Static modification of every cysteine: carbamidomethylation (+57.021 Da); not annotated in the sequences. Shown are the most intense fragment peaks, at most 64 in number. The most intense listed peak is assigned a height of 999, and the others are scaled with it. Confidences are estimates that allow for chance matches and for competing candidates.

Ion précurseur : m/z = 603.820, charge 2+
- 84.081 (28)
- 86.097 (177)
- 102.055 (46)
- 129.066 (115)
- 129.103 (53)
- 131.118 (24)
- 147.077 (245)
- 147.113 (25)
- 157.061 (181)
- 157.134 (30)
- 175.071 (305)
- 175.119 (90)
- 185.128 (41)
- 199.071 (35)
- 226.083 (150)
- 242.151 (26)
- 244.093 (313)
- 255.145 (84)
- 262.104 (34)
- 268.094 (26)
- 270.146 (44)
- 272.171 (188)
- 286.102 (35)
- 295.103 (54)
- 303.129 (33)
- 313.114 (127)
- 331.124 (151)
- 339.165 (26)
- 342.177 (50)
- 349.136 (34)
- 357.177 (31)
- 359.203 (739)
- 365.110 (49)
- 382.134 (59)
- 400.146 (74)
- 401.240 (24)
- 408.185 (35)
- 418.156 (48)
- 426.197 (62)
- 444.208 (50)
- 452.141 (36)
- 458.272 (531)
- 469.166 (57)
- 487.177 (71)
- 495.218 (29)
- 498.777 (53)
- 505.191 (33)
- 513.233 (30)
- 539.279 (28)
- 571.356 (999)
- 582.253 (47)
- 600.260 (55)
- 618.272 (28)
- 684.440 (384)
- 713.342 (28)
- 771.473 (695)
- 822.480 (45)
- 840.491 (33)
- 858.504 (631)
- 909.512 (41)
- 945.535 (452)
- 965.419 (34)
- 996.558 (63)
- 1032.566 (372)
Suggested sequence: SSSSSSILVSPR - 99%
PTMs: none; Formula: C49H87N15O20; Theoretical neutral mass: 1205.6252 Da; Cleavages seen: 10 of 11; Organism: Sordaria macrospora; Measured neutral mass: 1205.625 Da
Explained peaks: 175.12 = y1; 272.17 = y2; 359.20 = y3; 458.27 = y4; 571.36 = y5; 684.44 = y6; 771.47 = y7; 858.50 = y8; 945.54 = y9; 1032.57 = y10; 175.07 = b2; 262.10 = b3; 349.14 = b4; 255.15 = y2-NH3; 342.18 = y3-NH3; 840.49 = y8-H2O; 157.06 = b2-H2O; 244.09 = b3-H2O; 331.12 = b4-H2O; 418.16 = b5-H2O; 505.19 = b6-H2O; 618.27 = b7-H2O; 147.08 = a2; 401.24 = internal SSIL; 86.10 = imm L/I

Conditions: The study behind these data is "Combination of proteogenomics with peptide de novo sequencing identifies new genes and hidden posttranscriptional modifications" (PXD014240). In terms of species, the sample is from Sordaria macrospora. Conditions of this sample: strain: R19027 (wild type); genotype: wild type; genome: PRJNA391581; material: mycelium; time: 7 days; medium: BMM liquid medium; method: trypsin digestion, pH 8. Protease used: trypsin.